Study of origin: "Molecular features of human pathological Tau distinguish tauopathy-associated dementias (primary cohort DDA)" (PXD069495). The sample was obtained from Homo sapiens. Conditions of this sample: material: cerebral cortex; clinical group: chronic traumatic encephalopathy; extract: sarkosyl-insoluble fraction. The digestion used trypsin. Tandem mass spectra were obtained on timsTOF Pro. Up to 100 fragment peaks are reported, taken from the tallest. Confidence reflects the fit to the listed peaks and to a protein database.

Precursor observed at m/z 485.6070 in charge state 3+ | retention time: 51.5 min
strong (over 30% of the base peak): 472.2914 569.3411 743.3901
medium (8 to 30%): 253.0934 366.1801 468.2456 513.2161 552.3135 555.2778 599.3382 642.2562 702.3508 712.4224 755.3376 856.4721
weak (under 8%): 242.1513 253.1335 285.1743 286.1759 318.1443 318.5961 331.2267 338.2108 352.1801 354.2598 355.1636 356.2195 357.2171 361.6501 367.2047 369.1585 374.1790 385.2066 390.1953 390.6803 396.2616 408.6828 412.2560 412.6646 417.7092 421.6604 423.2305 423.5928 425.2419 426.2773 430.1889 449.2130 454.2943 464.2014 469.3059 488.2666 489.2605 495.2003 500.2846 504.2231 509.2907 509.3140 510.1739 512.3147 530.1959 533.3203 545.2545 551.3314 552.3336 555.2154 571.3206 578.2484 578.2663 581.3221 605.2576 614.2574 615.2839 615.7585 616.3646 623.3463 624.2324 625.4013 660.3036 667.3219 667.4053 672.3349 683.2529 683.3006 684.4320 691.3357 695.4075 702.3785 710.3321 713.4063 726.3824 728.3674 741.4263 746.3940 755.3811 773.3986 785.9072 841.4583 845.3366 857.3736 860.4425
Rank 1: DKELLIC(pam)PPVTR
How sure: 90%
Modifications: propionamide on C7
Mass error: +2.0 ppm
Intensity explained: 52%
Cleavages seen: 4 of 11
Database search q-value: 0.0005
Neutral mass: 1453.799 Da
Stretches of unproven order: D1-L5, P9-R12
Peak identities: 285.1743 (y(5)++) | 338.2108 (internal ELL-H2O) | 355.1636 (b(3)-H2O) | 356.2195 (internal ELL) | 369.1585 (internal C(pam)PP) | 468.2456 (b(4)-H2O) | 469.3059 (internal ELLI) | 472.2914 (y(4)) | 533.3203 (y(9)-NH3++) | 551.3314 (y(5)-H2O) | 552.3135 (y(5)-NH3) | 569.3411 (y(5)) | 581.3221 (b(5)-H2O) | 599.3382 (b(5)) | 684.4320 (a(6)) | 695.4075 (b(6)-NH3) | 712.4224 (b(6)) | 743.3901 (y(6)) | 856.4721 (y(7))